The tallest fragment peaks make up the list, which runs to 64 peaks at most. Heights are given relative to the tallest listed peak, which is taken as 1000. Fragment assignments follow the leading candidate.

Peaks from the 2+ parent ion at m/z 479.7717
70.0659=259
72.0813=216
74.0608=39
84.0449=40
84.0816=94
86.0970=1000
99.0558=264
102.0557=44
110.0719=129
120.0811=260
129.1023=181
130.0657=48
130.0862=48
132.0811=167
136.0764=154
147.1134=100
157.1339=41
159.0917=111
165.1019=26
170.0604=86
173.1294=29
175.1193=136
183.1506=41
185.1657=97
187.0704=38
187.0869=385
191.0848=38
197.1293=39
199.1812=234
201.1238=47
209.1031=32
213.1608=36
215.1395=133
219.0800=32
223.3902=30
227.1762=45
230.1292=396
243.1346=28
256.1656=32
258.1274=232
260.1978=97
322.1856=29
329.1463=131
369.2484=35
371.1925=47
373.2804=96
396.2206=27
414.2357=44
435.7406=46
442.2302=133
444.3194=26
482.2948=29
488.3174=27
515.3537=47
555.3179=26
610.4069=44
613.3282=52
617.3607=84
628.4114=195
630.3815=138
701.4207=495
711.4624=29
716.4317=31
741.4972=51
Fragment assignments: 84.0816 imm(K-NH3); 86.0970 imm(L/I); 129.1023 y1-H2O; 130.0862 y1-NH3; 147.1134 y1; 159.0917 imm(W); 230.1292 a2; 256.1656 internal AAL; 258.1274 b2; 260.1978 y2; 329.1463 internal ADAA; 369.2484 internal AALL; 371.1925 internal DAAL; 373.2804 y3; 435.7406 y8-NH3^2; 444.3194 y4; 515.3537 y5; 630.3815 y6; 701.4207 y7
Matches: {"AWADAALLK": "99%"}
Theoretical neutral mass: 957.5284 Da
Precursor mass error: +0.5 ppm
Matched intensity: 46%
Backbone bonds with an ion: 7 of 8
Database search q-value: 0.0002
Measured neutral mass: 957.529 Da

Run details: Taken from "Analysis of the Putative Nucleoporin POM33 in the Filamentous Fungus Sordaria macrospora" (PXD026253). The origin of the sample is Sordaria macrospora. Sample details: material: mycelium; medium: biomalt maize medium (BMM), liquid; time: 3 days growth; extract: anti-TagRFP-T pulldown, in-gel tryptic digest. Protein cleavage by trypsin. Instrument of acquisition: Q Exactive HF. The software merged each recognised isotope cluster into one peak at charge 1.